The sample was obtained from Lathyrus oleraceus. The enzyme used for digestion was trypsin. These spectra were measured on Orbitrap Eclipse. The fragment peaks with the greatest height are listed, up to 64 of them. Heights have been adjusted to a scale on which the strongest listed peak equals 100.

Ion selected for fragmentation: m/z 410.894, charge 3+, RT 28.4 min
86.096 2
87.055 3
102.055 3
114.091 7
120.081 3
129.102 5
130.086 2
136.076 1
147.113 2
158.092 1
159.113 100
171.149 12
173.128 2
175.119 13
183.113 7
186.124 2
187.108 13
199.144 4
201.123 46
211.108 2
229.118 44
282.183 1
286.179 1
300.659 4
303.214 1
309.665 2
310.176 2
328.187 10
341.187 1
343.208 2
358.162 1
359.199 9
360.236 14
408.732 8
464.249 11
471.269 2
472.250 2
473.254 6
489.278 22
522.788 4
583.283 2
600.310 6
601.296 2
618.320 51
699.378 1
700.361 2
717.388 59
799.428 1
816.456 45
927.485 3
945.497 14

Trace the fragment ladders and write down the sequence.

Precursor record: m/z 410.894 | charge 3+ | neutral mass 1229.660 Da.

y ladder, starting at 19.018 for water plus a proton, read from the C-terminus:
y1 175.119: +156.101 = R
y2 303.214: +128.095 = K
y3 360.236: +57.022 = G
y4 489.278: +129.042 = E
y5 618.320: +129.042 = E
y6 717.388: +99.068 = V
y7 816.456: +99.068 = V
y8 945.497: +129.041 = E
Mass difference, last y ion to MH+: 285.17 = a gap of unknown composition

b ions: N-terminus first, starting mass one proton (1.007):
b2 187.108: +186.101 = perhaps S + V (order unknown)
b3 286.179: +99.071 = V

These steps get as far as {186.101}VEVVEEGKR, leaving the gaps open.

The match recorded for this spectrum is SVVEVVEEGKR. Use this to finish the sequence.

- SV: calculated 186.100, observed 186.101
Total: 1229.662 Da calculated, 1229.660 Da from the precursor.

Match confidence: 99%
Peak identities:
mz,ion
175.119,y1
303.214,y2
360.236,y3
489.278,y4
618.320,y5
309.665,y5++
717.388,y6
359.199,y6++
816.456,y7
408.732,y7++
945.497,y8
473.254,y8++
522.788,y9++
187.108,b2
286.179,b3
158.092,y1-NH3
343.208,y3-NH3
471.269,y4-H2O
472.250,y4-NH3
600.310,y5-H2O
601.296,y5-NH3
300.659,y5-H2O++
699.378,y6-H2O
700.361,y6-NH3
799.428,y7-NH3
927.485,y8-H2O
464.249,y8-H2O++
159.113,a2
171.149,internal VV-CO
186.124,internal GK
199.144,internal VV
201.123,internal VE-CO
211.108,internal VE-H2O
229.118,internal VE
310.176,internal VVE-H2O
328.187,internal VVE
358.162,internal VEE
102.055,immonium E